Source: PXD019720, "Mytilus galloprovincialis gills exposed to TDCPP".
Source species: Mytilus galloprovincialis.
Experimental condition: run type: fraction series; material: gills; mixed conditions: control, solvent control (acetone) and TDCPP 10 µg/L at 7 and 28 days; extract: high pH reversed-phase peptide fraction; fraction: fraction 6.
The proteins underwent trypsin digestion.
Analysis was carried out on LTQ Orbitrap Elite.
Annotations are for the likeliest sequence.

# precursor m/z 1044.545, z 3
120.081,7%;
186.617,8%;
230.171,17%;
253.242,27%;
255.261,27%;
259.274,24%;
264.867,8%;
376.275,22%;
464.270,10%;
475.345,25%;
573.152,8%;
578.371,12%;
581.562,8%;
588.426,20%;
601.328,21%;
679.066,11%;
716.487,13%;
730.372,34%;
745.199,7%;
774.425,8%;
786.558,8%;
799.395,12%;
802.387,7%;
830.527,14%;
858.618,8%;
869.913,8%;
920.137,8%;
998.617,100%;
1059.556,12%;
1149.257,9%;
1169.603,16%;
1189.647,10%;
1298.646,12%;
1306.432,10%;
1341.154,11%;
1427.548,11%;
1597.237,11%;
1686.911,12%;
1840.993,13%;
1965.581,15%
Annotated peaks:
mz,ion
376.275,y1 +K[TMT6plex]
475.345,y2 +V
588.426,y3 +L
716.487,y4 +Q
830.527,y5 +N
998.617,y7 +PA
464.270,b2 +[TMT6plex]-AY
601.328,b3 +H
730.372,b4 +E
799.395,b5 +S[Dehydrated]
1169.603,b9
1298.646,b10 +E
120.081,imm F
230.171,whole tag
Top candidate: [TMT6plex]-AYHES[Dehydrated]LSVAEITNAC[Carbamidomethyl]FEPANQLVK[TMT6plex]
Assignment confidence: 0.50
Competing matches: [TMT6plex]-AYHESLS[Dehydrated]VAEITNAC[Carbamidomethyl]FEPANQLVK[TMT6plex] - 0.40
Precursor neutral mass: 3130.613 Da